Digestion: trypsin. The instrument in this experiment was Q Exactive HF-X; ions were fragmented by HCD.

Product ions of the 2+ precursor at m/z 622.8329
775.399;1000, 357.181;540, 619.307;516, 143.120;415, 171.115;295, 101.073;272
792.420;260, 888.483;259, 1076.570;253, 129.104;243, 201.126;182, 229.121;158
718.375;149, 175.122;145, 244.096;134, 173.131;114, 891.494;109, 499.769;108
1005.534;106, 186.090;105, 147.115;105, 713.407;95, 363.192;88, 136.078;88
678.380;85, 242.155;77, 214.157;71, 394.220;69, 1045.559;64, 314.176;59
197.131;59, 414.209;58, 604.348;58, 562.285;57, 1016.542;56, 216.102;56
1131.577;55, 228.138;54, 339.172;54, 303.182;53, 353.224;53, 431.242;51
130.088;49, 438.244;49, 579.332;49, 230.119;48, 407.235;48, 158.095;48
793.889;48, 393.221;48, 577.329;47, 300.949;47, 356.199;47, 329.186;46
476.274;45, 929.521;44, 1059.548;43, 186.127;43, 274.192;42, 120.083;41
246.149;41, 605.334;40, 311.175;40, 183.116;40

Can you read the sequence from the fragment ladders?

Since the precursor at m/z 622.8329 has charge 2+, its neutral mass is 1243.651 Da.

Beginning at water plus a proton (19.018), read the y ions from the C-terminus:
y1 175.122: +156.104 = R
y2 303.182: +128.060 = Q
y3 431.242: +128.060 = Q
y4 562.285: +131.043 = M
y5 619.307: +57.022 = G
y6 718.375: +99.068 = V
y7 775.399: +57.024 = G
y8 888.483: +113.084 = L/I
y9 1016.542: +128.059 = Q
y10 1131.577: +115.035 = D
MH+ - last y ion: 113.08 = L/I

The b ladder begins at 1.007 (a proton) and is read from the N-terminus:
b2 229.121: +228.114 = a gap, perhaps D + L/I, or E + V
b3 357.181: +128.060 = Q

Sequence matched: IDQIGVGMQQR (theoretical mass 1243.634 Da). Telling L from I takes more than these masses.

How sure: 0.99
Marked peaks:
y7 775.399
b3 357.181
y5 619.307
internal IG-CO 143.120
internal IG 171.115
immonium Q 101.073
y8 888.483
a2 201.126
b2 229.121
y6 718.375
y1 175.122
internal DQ 244.096
internal QI 242.155
internal QI-CO 214.157
y4 562.285
y9 1016.542
internal DQ-CO 216.102
y10 1131.577
b3-H2O 339.172
y2 303.182
y3 431.242
y1-NH3 158.095
a3 329.186